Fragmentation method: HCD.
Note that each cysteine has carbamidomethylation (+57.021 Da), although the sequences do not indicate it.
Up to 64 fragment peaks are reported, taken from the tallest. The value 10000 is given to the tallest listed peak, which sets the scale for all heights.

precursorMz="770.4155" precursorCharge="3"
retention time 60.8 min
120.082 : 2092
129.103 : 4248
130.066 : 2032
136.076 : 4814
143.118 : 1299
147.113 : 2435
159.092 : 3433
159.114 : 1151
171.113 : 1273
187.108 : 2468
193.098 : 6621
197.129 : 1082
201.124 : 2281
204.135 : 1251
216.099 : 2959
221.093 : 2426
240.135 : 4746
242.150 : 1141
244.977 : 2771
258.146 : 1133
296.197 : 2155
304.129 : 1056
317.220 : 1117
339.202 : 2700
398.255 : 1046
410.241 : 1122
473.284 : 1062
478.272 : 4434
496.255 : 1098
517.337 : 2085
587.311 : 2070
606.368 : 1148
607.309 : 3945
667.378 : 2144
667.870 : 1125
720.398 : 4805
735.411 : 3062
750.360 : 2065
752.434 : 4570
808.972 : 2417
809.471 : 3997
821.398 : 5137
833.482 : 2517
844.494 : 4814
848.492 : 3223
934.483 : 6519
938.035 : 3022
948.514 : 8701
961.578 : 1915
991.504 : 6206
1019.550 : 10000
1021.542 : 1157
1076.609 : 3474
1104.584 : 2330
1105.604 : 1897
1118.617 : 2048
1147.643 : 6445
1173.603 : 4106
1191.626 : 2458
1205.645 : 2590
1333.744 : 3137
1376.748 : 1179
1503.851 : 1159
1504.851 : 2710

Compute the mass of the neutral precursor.
2308.225 Da, obtained as 3 × (m/z − 1.00728).

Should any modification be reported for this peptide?
None to report.

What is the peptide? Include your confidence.
KGYTNWAIGLSVADLIESMLK [99%]

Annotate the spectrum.
147.113  y1+
478.272  y4+
607.309  y5+
720.398  y6+
833.482  y7+
948.514  y8+
1019.550  y9+
1118.617  y10+
1205.645  y11+
750.360  b6+
821.398  b7+
934.483  b8+
991.504  b9+
496.255  b9++
1104.584  b10+
1191.626  b11+
129.103  y1-H2O+
1173.603  b11-H2O+
587.311  b11-H2O++
143.118  internal IG-CO
159.114  internal SV-CO
171.113  internal IG
187.108  internal SV
193.098  internal GY-CO
201.124  internal LS
216.099  internal TN
221.093  internal GY
240.135  internal GLS-H2O
242.150  internal AIG
258.146  internal GLS
136.076  immonium Y
159.092  immonium W

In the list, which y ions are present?
y1, y4, y5, y6, y7, y8, y9, y10 and y11.